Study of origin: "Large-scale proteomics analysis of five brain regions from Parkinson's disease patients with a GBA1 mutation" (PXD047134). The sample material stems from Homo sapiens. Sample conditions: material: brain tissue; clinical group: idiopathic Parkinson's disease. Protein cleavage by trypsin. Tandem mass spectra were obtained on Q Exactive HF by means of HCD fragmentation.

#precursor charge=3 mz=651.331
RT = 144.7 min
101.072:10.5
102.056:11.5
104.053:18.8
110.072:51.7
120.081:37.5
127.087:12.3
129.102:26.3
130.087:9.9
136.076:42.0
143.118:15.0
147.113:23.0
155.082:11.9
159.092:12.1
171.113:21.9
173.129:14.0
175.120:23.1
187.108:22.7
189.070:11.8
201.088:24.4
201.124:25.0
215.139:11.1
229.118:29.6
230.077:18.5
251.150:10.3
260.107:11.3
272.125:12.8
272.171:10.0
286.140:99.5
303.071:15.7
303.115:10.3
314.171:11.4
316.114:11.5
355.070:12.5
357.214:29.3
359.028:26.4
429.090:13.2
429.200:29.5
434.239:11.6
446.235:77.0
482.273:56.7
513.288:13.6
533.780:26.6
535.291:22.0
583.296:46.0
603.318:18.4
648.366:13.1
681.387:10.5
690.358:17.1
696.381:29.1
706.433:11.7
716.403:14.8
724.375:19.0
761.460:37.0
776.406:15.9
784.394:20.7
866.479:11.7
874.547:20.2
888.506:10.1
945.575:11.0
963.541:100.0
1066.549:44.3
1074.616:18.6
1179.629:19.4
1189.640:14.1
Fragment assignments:
y(1)+	175.120
y(4)+	446.235
y(5)+	583.296
y(6)+	696.381
y(8)+	866.479
y(9)+	963.541
y(9)++	482.273
y(10)+	1066.549
y(10)++	533.780
y(11)+	1179.629
y(13)++	690.358
y(15)++	784.394
b(2)+	171.113
b(3)+	286.140
a(2)+	143.118
internal PG-CO	127.087
internal PG	155.082
internal GM	189.070
internal AE	201.088
internal LH	251.150
internal GMA	260.107
internal GDV	272.125
internal AEL	314.171
E immonium	102.056
M immonium	104.053
H immonium	110.072
Top hit: LGDVGMAELCPGLLHPSSR
Conf.: 99%
Backbone bonds with an ion: 12 of 18 | Protein match: Ribonuclease inhibitor (RNH1, P13489) | Position in protein: 239-257 | Organism: Homo sapiens | Neutral mass: 1950.971 Da | Residues whose order the peaks leave open: L1-G2, G5-M6, A7-E8, G12-L13, P16-S18